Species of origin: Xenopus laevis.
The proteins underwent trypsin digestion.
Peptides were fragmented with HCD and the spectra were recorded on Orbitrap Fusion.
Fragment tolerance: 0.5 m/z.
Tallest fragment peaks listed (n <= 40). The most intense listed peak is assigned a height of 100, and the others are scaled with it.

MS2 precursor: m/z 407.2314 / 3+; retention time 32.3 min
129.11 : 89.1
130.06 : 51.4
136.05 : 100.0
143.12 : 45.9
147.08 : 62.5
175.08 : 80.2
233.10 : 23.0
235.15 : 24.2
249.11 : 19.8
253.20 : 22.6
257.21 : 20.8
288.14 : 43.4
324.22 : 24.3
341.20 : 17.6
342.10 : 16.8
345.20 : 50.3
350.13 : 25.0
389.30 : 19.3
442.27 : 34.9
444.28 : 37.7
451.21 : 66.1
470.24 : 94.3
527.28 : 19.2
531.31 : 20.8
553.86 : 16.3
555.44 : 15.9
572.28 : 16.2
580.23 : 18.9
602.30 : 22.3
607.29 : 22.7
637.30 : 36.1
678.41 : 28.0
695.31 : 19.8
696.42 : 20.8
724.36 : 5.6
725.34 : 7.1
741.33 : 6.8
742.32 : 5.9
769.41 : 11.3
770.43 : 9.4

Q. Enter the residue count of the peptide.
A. It contains 10 residues.

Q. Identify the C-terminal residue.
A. Arginine (R).

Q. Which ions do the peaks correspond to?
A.
136.05 imm. Y
175.08 y1
253.20 b2-NH3
288.14 y2
324.22 b3-NH3
341.20 b3
451.21 y3
470.24 b4
553.86 y9(2+)
580.23 y4
637.30 y5
741.33 a7
769.41 b7

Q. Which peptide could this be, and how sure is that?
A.
  IRAELGEYIR 0.99

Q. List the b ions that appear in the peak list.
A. b3, b4 and b7.